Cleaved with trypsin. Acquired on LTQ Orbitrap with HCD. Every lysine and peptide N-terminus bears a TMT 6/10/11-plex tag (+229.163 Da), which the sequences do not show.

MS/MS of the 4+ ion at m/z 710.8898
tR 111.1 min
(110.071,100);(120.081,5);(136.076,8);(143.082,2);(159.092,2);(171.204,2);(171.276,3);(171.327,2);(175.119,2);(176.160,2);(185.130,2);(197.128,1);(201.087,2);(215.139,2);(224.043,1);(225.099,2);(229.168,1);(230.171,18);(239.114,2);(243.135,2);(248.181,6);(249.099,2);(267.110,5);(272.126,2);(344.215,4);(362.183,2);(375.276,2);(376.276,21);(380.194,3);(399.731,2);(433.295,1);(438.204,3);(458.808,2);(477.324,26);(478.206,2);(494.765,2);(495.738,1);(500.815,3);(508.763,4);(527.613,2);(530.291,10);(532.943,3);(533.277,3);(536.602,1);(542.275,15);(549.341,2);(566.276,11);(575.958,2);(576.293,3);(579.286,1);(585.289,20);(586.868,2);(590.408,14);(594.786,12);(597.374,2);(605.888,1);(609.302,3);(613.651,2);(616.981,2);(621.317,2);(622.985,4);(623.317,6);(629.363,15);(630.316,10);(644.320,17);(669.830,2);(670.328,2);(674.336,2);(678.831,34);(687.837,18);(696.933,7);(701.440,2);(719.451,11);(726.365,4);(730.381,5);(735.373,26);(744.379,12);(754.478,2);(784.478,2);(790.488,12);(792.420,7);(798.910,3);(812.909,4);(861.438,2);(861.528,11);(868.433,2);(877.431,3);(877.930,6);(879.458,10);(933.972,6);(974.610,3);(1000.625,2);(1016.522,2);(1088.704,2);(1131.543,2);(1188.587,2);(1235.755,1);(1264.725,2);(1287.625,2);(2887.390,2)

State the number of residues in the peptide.
The peptide is 21 residues long.

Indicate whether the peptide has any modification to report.
No, none to report.

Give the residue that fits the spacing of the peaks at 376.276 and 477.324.
The spacing of 101.048 matches threonine (T), whose residue mass is 101.048.

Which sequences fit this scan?
* NWVYSHDGVSLHELLAAELTK	very high

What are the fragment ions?
110.071: H immonium
136.076: Y immonium
143.082: internal-AA
159.092: W immonium
185.130: internal-LA
197.128: internal-LT-H2O
201.087: internal-AE
215.139: internal-LT
225.099: internal-SH
230.171: intact tag
239.114: internal-HE-CO
243.135: internal-EL
249.099: internal-HE-H2O
267.110: internal-HE
272.126: internal-DGV
344.215: b1
362.183: internal-LHE-H2O
376.276: y1
380.194: internal-LHE
477.324: y2
508.763: b6^2
530.291: b2
542.275: b12^3
566.276: b7^2
585.289: b13^3
590.408: y3
594.786: b8^2
622.985: b14^3
623.317: b14^3+i
629.363: b3
644.320: b9^2
678.831: b10-H2O^2
687.837: b10^2
701.440: y4-H2O
719.451: y4
735.373: b11-H2O^2
744.379: b11^2
790.488: y5
792.420: b4
812.909: b12^2
861.528: y6
868.433: b13-H2O^2
877.431: b13^2
879.458: b5
933.972: b14^2
974.610: y7
1016.522: b6
1131.543: b7
1287.625: b9

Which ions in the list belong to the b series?
b1, b2, b3, b4, b5, b6, b7, b8, b9, b10, b11, b12, b13 and b14.

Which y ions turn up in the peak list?
y1, y2, y3, y4, y5, y6 and y7.